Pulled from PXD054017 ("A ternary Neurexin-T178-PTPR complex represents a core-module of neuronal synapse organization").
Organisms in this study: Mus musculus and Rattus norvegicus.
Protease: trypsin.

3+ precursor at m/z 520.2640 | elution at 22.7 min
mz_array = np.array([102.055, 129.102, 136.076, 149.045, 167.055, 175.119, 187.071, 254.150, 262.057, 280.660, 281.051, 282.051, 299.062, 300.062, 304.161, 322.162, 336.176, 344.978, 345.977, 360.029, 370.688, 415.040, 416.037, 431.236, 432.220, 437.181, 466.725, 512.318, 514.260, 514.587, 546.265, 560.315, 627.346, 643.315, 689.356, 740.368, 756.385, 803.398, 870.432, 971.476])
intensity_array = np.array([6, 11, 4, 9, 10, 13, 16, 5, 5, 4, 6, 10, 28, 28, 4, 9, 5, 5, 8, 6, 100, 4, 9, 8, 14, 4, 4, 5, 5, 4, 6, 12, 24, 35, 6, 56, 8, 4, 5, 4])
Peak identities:
  175.119 y1 +R
  304.161 y2 +E
  432.220 y3 +Q
  560.315 y4 +K
  280.660 y4(2+)
  689.356 y5 +E
  803.398 y6 +N
  466.725 y7(2+) +E
  512.318 b4
  627.346 b5 +D
  756.385 b6 +E
  870.432 b7 +N
  336.176 y5-H2O(2+)
  514.260 p-H2O(3+)
  514.587 p-NH3(3+)
  102.055 imm(E)
Match: LRLEDENEKQER
Certainty: secure, 99%
Also possible: none
Chemical formula: C63H107N21O25
Calculated monoisotopic mass: 1557.7747 Da
Mass error: -2.9 ppm
Precursor neutral mass: 1557.770 Da